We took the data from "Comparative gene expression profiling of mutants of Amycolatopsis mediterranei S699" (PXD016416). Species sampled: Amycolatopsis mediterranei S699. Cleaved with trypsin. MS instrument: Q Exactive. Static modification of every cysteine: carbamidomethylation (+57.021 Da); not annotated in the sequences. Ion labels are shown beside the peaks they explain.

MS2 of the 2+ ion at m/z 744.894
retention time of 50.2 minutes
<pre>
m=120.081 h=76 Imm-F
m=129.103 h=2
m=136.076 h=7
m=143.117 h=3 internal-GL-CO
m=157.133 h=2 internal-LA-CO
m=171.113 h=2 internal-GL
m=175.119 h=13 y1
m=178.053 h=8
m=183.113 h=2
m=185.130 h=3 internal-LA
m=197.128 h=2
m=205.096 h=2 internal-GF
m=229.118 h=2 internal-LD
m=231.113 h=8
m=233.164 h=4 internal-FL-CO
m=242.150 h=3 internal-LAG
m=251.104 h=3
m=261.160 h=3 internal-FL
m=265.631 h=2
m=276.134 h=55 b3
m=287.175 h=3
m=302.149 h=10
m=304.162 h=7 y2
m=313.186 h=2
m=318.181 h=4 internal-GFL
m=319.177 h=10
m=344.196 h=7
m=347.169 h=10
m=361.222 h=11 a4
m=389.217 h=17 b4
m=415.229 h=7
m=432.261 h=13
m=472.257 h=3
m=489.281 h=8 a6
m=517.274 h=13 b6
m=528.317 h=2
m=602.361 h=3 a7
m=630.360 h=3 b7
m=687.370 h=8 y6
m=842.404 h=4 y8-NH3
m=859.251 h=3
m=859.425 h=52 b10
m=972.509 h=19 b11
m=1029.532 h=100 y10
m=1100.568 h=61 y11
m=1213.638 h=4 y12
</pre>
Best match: AGFLAGLDGGLNVER
Confidence: firm
Modified residues: none
Calculated mass: 1487.7732 Da
Matched intensity: 82%
Cleavages seen: 10 of 14
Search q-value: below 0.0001
From protein: Adenosine kinase (RAM_11155, A0A9R0U7K0)
Taxon: Amycolatopsis mediterranei
Residues the ladder does not order: A1-F3, D8-G9, N12-V13